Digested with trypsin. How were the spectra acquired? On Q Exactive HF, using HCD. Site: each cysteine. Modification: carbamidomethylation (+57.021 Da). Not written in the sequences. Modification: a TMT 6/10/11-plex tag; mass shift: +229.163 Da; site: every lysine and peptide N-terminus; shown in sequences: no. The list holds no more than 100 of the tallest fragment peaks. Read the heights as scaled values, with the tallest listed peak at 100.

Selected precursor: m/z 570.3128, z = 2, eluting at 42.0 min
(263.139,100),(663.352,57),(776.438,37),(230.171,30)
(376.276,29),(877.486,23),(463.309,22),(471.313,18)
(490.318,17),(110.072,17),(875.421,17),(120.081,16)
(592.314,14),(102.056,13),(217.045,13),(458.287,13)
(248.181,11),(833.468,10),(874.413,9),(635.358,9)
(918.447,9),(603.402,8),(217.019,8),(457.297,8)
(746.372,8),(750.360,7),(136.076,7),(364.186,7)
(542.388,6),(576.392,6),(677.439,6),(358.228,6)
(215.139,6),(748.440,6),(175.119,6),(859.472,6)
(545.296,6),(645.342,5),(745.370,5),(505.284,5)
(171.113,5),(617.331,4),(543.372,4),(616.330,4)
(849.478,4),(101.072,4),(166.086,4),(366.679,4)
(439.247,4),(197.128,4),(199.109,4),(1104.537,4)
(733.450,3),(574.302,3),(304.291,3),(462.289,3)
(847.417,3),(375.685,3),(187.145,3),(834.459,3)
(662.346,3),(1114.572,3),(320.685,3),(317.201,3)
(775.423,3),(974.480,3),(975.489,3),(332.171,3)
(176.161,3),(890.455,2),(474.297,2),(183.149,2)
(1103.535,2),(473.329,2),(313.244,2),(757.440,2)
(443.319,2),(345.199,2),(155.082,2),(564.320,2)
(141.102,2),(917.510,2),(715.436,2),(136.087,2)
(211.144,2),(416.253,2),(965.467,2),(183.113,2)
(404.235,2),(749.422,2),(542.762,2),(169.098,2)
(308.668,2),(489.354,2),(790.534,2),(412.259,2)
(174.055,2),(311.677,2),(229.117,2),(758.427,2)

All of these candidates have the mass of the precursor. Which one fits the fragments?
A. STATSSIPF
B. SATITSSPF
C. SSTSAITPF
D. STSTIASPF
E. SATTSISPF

C = SSTSAITPF. Matched ions (b and y): 4 for A, 4 for B, 10 for C, 5 for D and 4 for E.

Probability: 0.99
Marked peaks: y1 (166.086), y2 (263.139), y3 (364.186), b1 (317.201), b2 (404.235), b3 (505.284), b4 (592.314), b5 (663.352), b6 (776.438), b7 (877.486), y6-H2O (617.331), b4-H2O (574.302), b5-H2O (645.342), b6-H2O (758.427), b7-H2O (859.472), a4 (564.320), a5 (635.358), a6 (748.440), immonium F (120.081), cleaved tag (230.171)